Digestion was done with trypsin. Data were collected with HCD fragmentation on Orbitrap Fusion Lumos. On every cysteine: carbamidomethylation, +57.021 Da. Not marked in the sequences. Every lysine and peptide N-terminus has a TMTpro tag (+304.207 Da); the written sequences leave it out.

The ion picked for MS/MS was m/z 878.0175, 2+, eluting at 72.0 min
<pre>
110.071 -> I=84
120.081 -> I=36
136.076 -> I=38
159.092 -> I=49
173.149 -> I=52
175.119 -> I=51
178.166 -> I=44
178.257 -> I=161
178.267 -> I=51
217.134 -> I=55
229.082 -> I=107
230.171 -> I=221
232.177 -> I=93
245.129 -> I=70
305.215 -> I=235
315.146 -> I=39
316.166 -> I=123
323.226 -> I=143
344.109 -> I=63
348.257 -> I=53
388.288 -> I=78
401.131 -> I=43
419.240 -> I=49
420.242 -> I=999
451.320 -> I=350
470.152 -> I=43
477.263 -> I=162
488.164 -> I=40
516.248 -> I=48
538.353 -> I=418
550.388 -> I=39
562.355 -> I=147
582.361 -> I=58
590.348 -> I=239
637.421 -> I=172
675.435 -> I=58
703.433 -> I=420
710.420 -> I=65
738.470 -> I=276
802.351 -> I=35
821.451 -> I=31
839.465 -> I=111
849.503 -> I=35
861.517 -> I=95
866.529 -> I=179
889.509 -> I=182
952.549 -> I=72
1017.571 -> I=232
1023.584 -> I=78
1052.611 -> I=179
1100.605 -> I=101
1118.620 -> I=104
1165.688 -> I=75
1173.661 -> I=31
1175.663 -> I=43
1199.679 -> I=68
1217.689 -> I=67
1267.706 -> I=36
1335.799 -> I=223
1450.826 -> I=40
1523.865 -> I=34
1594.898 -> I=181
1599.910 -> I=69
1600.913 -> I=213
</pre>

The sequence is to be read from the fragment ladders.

The precursor has m/z 878.0175 and charge 2+, which gives a neutral mass of 1754.020 Da.

y series from the C-terminal end, starting value H2O + H+ (19.018):
y1 451.320: +432.302 = K(+304.21)
y2 538.353: +87.033 = S
y3 637.421: +99.068 = V
y4 738.470: +101.049 = T
y5 866.529: +128.059 = Q
y6 1052.611: +186.082 = W
y7 1165.688: +113.077 = L/I
y9 1335.799: +170.111 = possibly A + V, or G + L/I
From the end of the y ladder to the whole peptide (MH+): 419.23 = perhaps D, after taking off the terminal +304.21

The b series is read from the N-terminus and starts from a proton (1.007):
b1 420.242: +419.235 = perhaps D, after taking off the terminal +304.21
b2 477.263: +57.021 = G
b3 590.348: +113.085 = L/I
b4 703.433: +113.085 = L/I
b5 889.509: +186.076 = W
b6 1017.571: +128.062 = Q
b7 1118.620: +101.049 = T
b8 1217.689: +99.069 = V
Delta mass, final b ion to full peptide (MH+ minus water): 519.33 = possibly K(+304.21) + S

From these steps alone: [gap 419.235]GLLWQTVSK. Mass does not tell L from I, so L stands for either.

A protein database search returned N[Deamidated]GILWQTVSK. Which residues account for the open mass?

Gap 419.235 -> [TMTpro]-N[Deamidated] (419.234)
Its calculated mass is 1754.022 Da, and the precursor gives 1754.020.

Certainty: firm
Matched peaks: b1 (420.242); b4 (703.433); y2 (538.353); y1 (451.320); y4 (738.470); b3 (590.348); cleaved tag (305.215); b6 (1017.571); y9 (1335.799); b5 (889.509); y5 (866.529); y6 (1052.611); y3 (637.421); b2 (477.263); a3 (562.355); b7 (1118.620); b7-H2O (1100.605); a5 (861.517); y7 (1165.688); b8-H2O (1199.679); b8 (1217.689); a4 (675.435); immonium W (159.092); int. WQ (315.146); y5-NH3 (849.503)